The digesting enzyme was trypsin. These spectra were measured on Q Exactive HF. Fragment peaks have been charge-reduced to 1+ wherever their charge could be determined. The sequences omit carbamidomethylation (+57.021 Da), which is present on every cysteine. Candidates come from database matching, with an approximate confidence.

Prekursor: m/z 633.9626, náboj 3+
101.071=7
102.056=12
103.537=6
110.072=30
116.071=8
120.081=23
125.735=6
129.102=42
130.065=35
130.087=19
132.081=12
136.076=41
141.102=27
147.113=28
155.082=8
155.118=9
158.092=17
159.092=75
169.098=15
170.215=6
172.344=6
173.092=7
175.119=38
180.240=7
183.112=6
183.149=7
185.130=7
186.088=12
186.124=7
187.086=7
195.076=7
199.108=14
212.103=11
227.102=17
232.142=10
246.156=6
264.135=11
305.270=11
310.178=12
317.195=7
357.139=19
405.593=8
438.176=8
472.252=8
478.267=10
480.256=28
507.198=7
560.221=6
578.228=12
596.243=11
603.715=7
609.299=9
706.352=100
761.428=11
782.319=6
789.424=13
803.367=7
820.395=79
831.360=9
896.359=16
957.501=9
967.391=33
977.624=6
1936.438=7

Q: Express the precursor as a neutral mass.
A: Result 1898.866 Da; calc: (m/z − 1.00728) × 3.

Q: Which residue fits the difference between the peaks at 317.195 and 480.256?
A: The step is 163.061; tyrosine (Y) has residue mass 163.063 and matches it.

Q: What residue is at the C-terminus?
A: Arginine (R).

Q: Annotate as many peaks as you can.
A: y(1) at 175.12 | y(2) at 246.16 | y(3) at 317.20 | y(4) at 480.26 | y(5) at 609.30 | y(6) at 706.35 | y(7) at 820.40 | b(4) at 438.18 | b(6) at 596.24 | b(7) at 782.32 | b(8) at 896.36 | b(9) at 967.39 | y(1)-17 at 158.09 | y(7)-17 at 803.37 | b(5)-18 at 507.20 | b(6)-18 at 578.23 | a(1) at 102.06 | internal-AI at 185.13 | internal-NA at 186.09 | internal-PE-28 at 199.11 | internal-NP at 212.10 | internal-PE at 227.10 | imm. H at 110.07 | imm. Y at 136.08 | imm. W at 159.09

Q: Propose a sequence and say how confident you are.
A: ENHGSAWNAINPEYAAR
Estimated confidence: secure, 99%

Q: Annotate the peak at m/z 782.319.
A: The signal at m/z 782.319 is annotated b(7): the first 7 residues (ENHGSAW), charge 1+.